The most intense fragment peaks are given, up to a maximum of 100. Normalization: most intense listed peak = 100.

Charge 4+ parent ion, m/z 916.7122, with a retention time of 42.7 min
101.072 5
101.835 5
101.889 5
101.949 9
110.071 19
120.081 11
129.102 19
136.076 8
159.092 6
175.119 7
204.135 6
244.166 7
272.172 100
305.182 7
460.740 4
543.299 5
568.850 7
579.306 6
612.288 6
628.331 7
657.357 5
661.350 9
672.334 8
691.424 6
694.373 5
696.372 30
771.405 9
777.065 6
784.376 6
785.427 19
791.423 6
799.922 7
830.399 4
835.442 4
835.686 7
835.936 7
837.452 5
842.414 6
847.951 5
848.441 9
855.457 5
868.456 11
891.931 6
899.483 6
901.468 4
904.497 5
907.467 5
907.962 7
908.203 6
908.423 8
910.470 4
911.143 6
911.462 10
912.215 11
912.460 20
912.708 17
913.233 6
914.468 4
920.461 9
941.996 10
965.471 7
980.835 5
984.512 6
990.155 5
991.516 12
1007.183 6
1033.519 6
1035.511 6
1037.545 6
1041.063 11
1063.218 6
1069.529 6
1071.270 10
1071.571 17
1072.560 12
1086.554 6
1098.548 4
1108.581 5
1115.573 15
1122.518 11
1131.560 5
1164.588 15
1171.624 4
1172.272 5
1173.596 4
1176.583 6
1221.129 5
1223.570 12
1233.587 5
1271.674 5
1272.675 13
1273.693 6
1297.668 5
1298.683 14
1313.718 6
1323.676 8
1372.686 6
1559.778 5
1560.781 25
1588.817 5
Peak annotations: y2 +GK = 204.135, y3 +T = 305.182, y6 +PFF = 696.372, y8 +SH = 920.461, y8^2 = 460.740, y10 +SD = 1122.518, y11 +T = 1223.570, y11^2 = 612.288, y22^3 = 784.376, y23^2 +D = 1233.587, b10^2 = 543.299, b12 +ID = 1313.718, b12^2 = 657.357, b15^2 +GVE = 799.922, b16^2 +H = 868.456, b16^3 = 579.306, b17^2 +F = 941.996, b18^2 +V = 991.516, b18^3 = 661.350, b19^2 +V = 1041.063, b19^3 = 694.373, b22^2 +SCG = 1164.588, b23^2 +I = 1221.129, b26^2 +TSD = 1372.686, b28^3 +SH = 990.155, y1-18 = 129.102, p-18^4 = 912.215, p-17^4 = 912.460, imm. H = 110.071, imm. F = 120.081, p-17^4 iso1 = 912.708
Proposed peptide: STVRSPKTEVIDGVEHFVVSCGITSDSHPFFTGK
Reliability: fairly high
Elemental formula: C162H251N43O52S | Monoisotopic mass: 3662.8039 Da | Precursor error: +4.3 ppm | Intensity explained: 35% | Cleavages seen: 15 of 33 | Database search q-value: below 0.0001 | Measured neutral mass: 3662.820 Da | Residues whose order the peaks leave open: S1-V10, G13-E15, S20-G22, S25-D26, S27-H28, P29-F31, G33-K34

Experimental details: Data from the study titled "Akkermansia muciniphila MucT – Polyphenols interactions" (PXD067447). The sample under study is from Akkermansia muciniphila ATCC BAA-835. Sample details: strain: MucT (ATCC BAA-835); material: cells; medium: basal medium; treatment: vehicle control; time: 12 h. Proteins were proteolysed with trypsin. Instrument: Orbitrap Exploris 480; fragmentation: HCD.